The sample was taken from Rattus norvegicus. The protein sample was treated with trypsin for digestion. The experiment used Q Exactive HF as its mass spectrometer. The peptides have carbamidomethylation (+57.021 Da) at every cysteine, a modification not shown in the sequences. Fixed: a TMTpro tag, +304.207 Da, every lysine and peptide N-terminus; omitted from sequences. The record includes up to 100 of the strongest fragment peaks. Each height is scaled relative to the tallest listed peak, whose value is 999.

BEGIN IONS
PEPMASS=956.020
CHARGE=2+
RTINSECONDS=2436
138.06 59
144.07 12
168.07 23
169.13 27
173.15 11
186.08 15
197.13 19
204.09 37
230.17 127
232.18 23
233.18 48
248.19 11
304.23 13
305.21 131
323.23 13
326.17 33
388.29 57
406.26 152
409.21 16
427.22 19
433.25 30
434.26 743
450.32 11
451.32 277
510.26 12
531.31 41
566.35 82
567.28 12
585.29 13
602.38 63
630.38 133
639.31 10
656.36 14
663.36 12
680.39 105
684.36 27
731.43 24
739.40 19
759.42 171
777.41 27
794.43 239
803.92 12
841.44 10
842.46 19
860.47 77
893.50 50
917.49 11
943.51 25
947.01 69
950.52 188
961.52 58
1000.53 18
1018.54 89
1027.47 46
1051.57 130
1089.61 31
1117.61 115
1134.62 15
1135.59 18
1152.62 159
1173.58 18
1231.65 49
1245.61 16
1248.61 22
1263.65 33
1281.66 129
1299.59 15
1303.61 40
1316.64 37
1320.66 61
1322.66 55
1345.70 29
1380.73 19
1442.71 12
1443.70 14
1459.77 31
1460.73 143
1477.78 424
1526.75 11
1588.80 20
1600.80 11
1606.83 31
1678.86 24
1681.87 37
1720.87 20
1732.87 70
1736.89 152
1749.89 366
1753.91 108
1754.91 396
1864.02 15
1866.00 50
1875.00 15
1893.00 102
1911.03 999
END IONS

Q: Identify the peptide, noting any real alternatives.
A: EPVETTGVNNDK
Conf.: secure, 99%

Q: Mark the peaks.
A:
- 169.13: internal-PV-CO
- 197.13: internal-PV
- 305.21: tag ion
- 326.17: internal-PVE
- 406.26: a1
- 427.22: internal-PVET
- 434.26: b1
- 451.32: y1
- 531.31: b2
- 566.35: y2
- 585.29: internal-PVETTG
- 602.38: a3
- 630.38: b3
- 663.36: y3-NH3
- 680.39: y3
- 731.43: a4
- 739.40: y11^2
- 759.42: b4
- 777.41: y4-NH3
- 794.43: y4
- 842.46: b5-H2O
- 860.47: b5
- 893.50: y5
- 943.51: b6-H2O
- 947.01: p-H2O^2
- 950.52: y6
- 961.52: b6
- 1000.53: b7-H2O
- 1018.54: b7
- 1051.57: y7
- 1089.61: a8
- 1117.61: b8
- 1134.62: y8-H2O
- 1135.59: y8-NH3
- 1152.62: y8
- 1231.65: b9
- 1263.65: y9-H2O
- 1281.66: y9
- 1345.70: b10
- 1380.73: y10
- 1442.71: b11-H2O
- 1443.70: b11-NH3
- 1459.77: y11-H2O
- 1460.73: b11
- 1477.78: y11
- 1911.03: p

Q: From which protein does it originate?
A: Anamorsin (Ciapin1, Q5XID1), residues 97 to 108.

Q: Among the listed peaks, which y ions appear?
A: y1, y2, y3, y4, y5, y6, y7, y8, y9, y10 and y11.

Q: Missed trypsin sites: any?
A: Zero.